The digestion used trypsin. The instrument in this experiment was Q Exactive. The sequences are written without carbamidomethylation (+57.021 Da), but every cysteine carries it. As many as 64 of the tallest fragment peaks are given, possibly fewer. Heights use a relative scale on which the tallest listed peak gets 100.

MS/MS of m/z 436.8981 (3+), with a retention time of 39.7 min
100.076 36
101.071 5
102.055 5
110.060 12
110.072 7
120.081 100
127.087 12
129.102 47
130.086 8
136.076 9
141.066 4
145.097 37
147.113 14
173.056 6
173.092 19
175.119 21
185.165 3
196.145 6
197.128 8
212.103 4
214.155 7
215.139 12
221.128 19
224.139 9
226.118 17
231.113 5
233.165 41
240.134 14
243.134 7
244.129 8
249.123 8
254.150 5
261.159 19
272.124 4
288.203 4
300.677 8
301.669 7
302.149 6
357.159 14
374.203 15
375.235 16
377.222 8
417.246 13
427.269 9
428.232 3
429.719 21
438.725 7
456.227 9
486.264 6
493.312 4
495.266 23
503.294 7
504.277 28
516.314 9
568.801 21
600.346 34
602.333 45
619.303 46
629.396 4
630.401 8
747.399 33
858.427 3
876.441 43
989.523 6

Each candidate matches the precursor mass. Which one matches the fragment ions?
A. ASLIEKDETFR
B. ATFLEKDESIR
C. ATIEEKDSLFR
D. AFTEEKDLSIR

B

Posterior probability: 99%
Peak identities:
mz,ion
120.081,imm. F
619.303,y5
876.441,y7
233.165,FL-CO internal
145.097,a2
747.399,y6
504.277,y4
495.266,y8++
175.119,y1
429.719,y7-H2O++
568.801,y9++
221.128,TF-CO internal
173.092,b2
261.159,FL internal
375.235,y3
374.203,y6++
215.139,LE-CO internal
244.129,y4-NH3++
249.123,TF internal
438.725,y7++
243.134,LE internal
989.523,y8
302.149,b3-H2O
486.264,y4-H2O
231.113,TF-H2O internal
102.055,imm. E
288.203,y2
858.427,y7-H2O